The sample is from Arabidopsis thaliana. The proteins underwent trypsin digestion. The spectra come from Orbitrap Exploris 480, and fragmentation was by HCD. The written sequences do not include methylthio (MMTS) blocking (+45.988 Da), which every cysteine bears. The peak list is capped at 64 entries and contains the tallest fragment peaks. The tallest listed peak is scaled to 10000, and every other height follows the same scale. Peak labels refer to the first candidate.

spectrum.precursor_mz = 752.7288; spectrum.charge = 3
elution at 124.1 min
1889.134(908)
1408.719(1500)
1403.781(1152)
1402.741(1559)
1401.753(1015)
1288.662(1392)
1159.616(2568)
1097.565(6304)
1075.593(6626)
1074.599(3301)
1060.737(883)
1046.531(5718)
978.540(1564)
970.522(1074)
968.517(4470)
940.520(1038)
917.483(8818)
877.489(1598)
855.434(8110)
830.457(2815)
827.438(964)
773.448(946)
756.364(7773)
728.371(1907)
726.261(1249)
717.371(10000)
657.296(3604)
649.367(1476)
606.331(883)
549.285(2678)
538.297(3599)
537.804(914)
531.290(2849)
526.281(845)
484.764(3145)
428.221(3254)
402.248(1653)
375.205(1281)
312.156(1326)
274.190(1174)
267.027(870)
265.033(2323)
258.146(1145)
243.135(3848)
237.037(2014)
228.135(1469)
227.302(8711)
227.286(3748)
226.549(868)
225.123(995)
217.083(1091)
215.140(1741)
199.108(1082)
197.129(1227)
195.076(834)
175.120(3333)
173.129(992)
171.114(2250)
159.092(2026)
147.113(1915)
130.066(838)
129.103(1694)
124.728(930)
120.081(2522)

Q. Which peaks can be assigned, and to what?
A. y1 +R = 175.120; y2 +V = 274.190; y3 +Q = 402.248; y4 +E = 531.290; y5 +W = 717.371; y6 +I = 830.457; y7 +S = 917.483; y8 +E = 1046.531; y9 +L = 1159.616; y10 +E = 1288.662; y11 +L = 1401.753; b4 = 428.221; b6 +DN = 657.296; b7 +V = 756.364; b8 +V = 855.434; b9 +L = 968.517; b9(2+) = 484.764; b10 +E = 1097.565; b10(2+) = 549.285; b13-H2O = 1408.719; a7 = 728.371; a8 = 827.438; a9 = 940.520; int. LE-CO = 215.140; int. ES = 217.083; int. LE-H2O = 225.123; int. QV = 228.135; int. LE = 243.135; imm. W = 159.092

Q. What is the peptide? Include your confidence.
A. RPSSDNVVLELESIWEQVR
Estimated confidence: 99%
Runners-up: none

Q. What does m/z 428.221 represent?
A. m/z 428.221 is b4: the first 4 residues (RPSS), charge 1+.

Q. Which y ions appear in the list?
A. y1, y2, y3, y4, y5, y6, y7, y8, y9, y10 and y11.